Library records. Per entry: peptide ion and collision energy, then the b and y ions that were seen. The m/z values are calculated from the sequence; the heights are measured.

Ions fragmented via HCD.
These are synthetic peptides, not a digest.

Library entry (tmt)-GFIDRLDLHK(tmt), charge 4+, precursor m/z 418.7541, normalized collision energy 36
257.171 36 y2++
287.192 4 b1
313.713 7 y3++
376.276 50 y1
409.740 9 b5++
434.260 11 b2
466.282 2 b6++
513.335 9 y2
523.795 100 b7++
547.344 4 b3
563.333 2 y7++
580.337 7 b8++
619.875 2 y8++
626.419 1 y3
662.371 8 b4
818.472 1 b5

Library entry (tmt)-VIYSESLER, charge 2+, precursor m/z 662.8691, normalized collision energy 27
175.119 100 y1
304.162 4 y2
329.239 85 b1
417.246 3 y3
442.323 36 b2
504.278 42 y4
605.386 15 b3
633.320 4 y5
692.418 10 b4
720.352 11 y6
821.461 31 b5
883.416 20 y7
908.493 18 b6
996.500 38 y8
1021.577 9 b7
1150.619 20 b8

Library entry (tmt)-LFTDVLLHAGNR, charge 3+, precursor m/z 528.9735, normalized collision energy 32
175.119 6 y1
277.643 79 y5++
289.162 1 y2
334.185 25 y6++
343.254 5 b1
346.183 23 y3
390.727 11 y7++
417.220 70 y4
440.262 17 y8++
490.323 6 b2
554.279 100 y5
584.850 10 b8++
591.370 4 b3
620.369 5 b9++
621.833 2 y11++
667.363 46 y6
706.397 80 b4
780.448 12 y7
805.466 65 b5
879.516 1 y8
918.550 47 b6
1031.634 22 b7

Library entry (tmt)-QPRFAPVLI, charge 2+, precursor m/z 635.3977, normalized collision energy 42
132.102 14 y1
245.186 30 y2
358.229 97 b1
379.729 15 b4++
415.248 34 b5++
441.307 7 y4
463.774 100 b6++
513.308 67 b7++
569.850 13 b8++
611.383 10 b3
758.451 6 b4
829.488 13 b5
912.567 26 y8
926.541 5 b6
1025.609 21 b7

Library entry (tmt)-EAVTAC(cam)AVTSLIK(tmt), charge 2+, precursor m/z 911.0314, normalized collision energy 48
359.213 100 b1
376.276 40 y1
430.250 92 b2
489.360 13 y2
529.318 42 b3
630.366 25 b4
689.476 4 y4
701.403 14 b5
790.524 3 y5
861.434 13 b6
932.471 9 b7
1031.539 3 b8

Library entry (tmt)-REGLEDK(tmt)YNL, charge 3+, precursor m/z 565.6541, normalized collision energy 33
193.639 5 b1++
246.145 10 y2
258.161 11 b2++
286.671 7 b3++
343.213 4 b4++
407.735 26 b5++
409.208 2 y3
465.248 100 b6++
643.877 13 b7++
725.409 12 b8++
766.466 29 y4
782.430 9 b9++
814.462 2 b5
881.493 11 y5
929.489 6 b6
1010.536 2 y6
1180.641 2 y8